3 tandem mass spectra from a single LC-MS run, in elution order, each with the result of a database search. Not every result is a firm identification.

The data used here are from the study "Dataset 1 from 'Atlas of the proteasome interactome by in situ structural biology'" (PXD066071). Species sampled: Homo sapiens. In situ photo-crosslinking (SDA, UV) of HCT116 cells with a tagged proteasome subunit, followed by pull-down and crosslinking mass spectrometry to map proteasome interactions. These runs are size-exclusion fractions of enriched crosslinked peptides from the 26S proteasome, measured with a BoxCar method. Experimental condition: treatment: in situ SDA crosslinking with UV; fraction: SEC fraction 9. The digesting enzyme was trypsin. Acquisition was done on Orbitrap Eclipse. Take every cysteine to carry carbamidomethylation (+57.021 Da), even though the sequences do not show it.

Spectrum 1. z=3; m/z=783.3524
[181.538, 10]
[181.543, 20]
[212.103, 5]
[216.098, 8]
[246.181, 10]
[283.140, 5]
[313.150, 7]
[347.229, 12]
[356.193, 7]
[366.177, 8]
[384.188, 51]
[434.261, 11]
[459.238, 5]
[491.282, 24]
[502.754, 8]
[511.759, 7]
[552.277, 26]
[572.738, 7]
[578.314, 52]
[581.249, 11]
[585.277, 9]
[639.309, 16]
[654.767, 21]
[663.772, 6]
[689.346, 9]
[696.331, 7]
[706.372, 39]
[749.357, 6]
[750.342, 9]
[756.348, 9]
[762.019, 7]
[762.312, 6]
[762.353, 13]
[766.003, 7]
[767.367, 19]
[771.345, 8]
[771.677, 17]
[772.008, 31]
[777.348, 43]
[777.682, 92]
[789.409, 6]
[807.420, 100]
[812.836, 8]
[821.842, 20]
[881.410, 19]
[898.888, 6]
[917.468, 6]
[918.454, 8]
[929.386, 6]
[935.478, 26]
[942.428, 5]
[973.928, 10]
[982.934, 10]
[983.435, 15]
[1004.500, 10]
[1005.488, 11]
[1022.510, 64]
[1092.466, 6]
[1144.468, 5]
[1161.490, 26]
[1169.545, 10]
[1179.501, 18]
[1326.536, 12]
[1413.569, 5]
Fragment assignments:
* 246.181 = y2 +VK
* 347.229 = y3 +T
* 434.261 = y4 +S
* 491.282 = y5 +G
* 578.314 = y6 +S
* 706.372 = y7 +Q
* 807.420 = y8 +T
* 935.478 = y9 +Q
* 1022.510 = y10 +S
* 511.759 = y10(2+)
* 1169.545 = y11 +M[+15.9949]
* 585.277 = y11(2+)
* 898.888 = y19(2+)
* 982.934 = y21(2+) +PA
* 283.140 = b3 +APN
* 384.188 = b4 +T
* 552.277 = b6 +PA
* 639.309 = b7 +S
* 696.331 = b8 +G
* 767.367 = b9 +A
* 881.410 = b10 +N
* 1092.466 = b13 +GD[-18.0106]G
* 1179.501 = b14 +S
* 1326.536 = b15 +M[+15.9949]
* 1413.569 = b16 +S
* 689.346 = y7-NH3
* 789.409 = y8-H2O
* 917.468 = y9-H2O
* 918.454 = y9-NH3
* 459.238 = y9-H2O(2+)
* 1004.500 = y10-H2O
* 1005.488 = y10-NH3
* 502.754 = y10-H2O(2+)
* 973.928 = y21-H2O(2+)
* 366.177 = b4-H2O
* 749.357 = b9-H2O
* 750.342 = b9-NH3
* 1161.490 = b14-H2O
* 356.193 = a4
* 762.019 = parent-CH4SO(3+)
* 777.348 = parent-H2O(3+)
* 777.682 = parent-NH3(3+)
* 212.103 = internal-PN
* 216.098 = internal-NT
* 313.150 = internal-PNT
* 762.353 = parent-CH4SO(3+)+i
* 983.435 = y21(2+)+i
Top hit: APNTPASGANGD[-18.0106]GSM[+15.9949]SQTQSGSTVK (moderate, 70%) / APNTPASGANGDGS[-18.0106]M[+15.9949]SQTQSGSTVK (very low, 15%)
Too few site-determining ions to place the modification firmly.
Taxon: Achromobacter lyticus; Precursor neutral mass: 2347.035 Da

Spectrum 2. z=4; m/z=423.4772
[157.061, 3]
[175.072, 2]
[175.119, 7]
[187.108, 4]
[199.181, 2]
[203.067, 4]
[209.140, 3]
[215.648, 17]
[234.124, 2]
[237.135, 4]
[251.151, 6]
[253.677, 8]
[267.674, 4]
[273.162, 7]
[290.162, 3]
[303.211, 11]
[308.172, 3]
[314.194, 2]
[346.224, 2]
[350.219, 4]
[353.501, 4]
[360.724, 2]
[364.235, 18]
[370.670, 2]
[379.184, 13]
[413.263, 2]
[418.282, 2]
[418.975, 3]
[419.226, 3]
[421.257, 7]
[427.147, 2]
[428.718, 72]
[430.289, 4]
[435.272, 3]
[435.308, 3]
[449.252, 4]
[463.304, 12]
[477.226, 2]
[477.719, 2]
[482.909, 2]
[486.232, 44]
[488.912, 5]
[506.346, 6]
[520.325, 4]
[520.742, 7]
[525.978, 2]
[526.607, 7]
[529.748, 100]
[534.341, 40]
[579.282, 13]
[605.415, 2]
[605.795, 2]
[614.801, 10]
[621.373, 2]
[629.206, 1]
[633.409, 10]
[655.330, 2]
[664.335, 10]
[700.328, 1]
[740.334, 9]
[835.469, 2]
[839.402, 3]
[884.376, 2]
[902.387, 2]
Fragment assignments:
* 175.119 = y1 +R
* 430.289 = y3 +VR
* 215.648 = y3(2+)
* 273.162 = y4(2+) +D
* 379.184 = y6(2+) +N[-17.0265]D
* 428.718 = y7(2+) +V
* 486.232 = y8(2+) +D
* 529.748 = y9(2+) +S
* 353.501 = y9(3+)
* 579.282 = y10(2+) +V
* 614.801 = y11(2+) +A
* 664.335 = y12(2+) +V
* 488.912 = y13(3+) +H
* 526.607 = y14(3+) +L
* 364.235 = b3 +LLH
* 463.304 = b4 +V
* 534.341 = b5 +A
* 267.674 = b5(2+)
* 633.409 = b6 +V
* 360.724 = b7(2+) +S
* 835.469 = b8 +D
* 314.194 = y2-NH3
* 413.263 = y3-NH3
* 740.334 = y6-NH3
* 370.670 = y6-NH3(2+)
* 839.402 = y7-NH3
* 477.226 = y8-H2O(2+)
* 477.719 = y8-NH3(2+)
* 520.742 = y9-H2O(2+)
* 605.795 = y11-H2O(2+)
* 655.330 = y12-H2O(2+)
* 346.224 = b3-H2O
* 199.181 = a2
* 435.308 = a4
* 506.346 = a5
* 605.415 = a6
* 418.975 = parent-H2O(4+)
* 419.226 = parent-NH3(4+)
* 175.072 = internal-SD-CO
* 187.108 = internal-VS
* 203.067 = internal-SD
* 209.140 = internal-HV-CO
* 237.135 = internal-HV
* 251.151 = internal-LH
* 308.172 = internal-HVA
* 350.219 = internal-LHV
* 421.257 = internal-LHVA
* 427.147 = internal-DVN[-17.0265]D
Top hit: LLHVAVSDVN[-17.0265]DDVRR (moderate, 75%)
Precursor neutral mass: 1689.880 Da

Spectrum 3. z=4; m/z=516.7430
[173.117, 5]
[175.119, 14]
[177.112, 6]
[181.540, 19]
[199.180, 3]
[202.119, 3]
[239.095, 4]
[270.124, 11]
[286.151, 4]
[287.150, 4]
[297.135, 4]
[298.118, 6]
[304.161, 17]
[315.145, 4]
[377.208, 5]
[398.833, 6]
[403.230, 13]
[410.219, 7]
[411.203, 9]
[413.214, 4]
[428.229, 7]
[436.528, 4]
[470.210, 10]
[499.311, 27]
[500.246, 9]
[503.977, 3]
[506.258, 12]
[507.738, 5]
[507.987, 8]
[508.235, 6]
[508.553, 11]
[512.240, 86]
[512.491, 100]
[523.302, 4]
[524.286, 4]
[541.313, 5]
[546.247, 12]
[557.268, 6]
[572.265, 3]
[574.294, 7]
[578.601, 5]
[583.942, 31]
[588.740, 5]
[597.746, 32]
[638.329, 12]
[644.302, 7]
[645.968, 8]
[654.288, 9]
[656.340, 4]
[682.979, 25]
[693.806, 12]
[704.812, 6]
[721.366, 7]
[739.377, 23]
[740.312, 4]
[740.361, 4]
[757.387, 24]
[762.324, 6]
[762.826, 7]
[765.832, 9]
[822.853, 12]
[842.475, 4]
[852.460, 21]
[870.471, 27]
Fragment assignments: none made
Top hit: no peptide assigned
Precursor neutral mass: 2062.943 Da